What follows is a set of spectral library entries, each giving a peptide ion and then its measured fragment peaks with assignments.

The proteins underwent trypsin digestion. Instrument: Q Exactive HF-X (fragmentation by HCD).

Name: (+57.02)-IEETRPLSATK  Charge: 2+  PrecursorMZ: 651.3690
101.073	65	?
110.073	111	?
120.083	132	?
127.088	73	?
129.104	417	y1-18
130.088	197	y1-17
136.078	135	?
143.120	999	a1
147.115	429	y1
156.079	110	?
175.123	126	?
207.115	81	?
217.816	93	?
217.836	57	?
230.154	86	y2-18
248.164	255	y2
272.165	267	a2
292.133	99	?
300.161	234	b2
300.919	134	?
303.183	216	?
314.174	123	?
319.202	62	y3
327.220	188	?
386.222	63	?
387.207	68	internal ETR
406.237	94	y4
419.726	114	?
429.208	81	b3
457.262	100	?
518.784	66	b9-18^2
537.789	56	?
540.278	68	?
540.767	113	?
544.742	109	?
566.815	58	?
572.289	66	?
578.771	176	?
593.279	352	?
594.291	65	?
606.175	57	?
616.377	97	y6
623.279	104	?
623.381	969	?
628.853	283	?
629.367	118	?
630.815	61	?
634.301	171	?
642.362	250	precursor-18^2
643.352	115	?
685.377	90	?
686.362	184	b5
873.532	144	y8
896.498	101	b7
901.456	100	?
969.491	224	?
983.548	71	?
984.538	85	?
1002.569	335	y9
1054.572	179	b9
1113.610	65	y10-18
1114.594	81	y10-17
1131.610	332	y10
1155.619	139	b10
Probability correct: 90%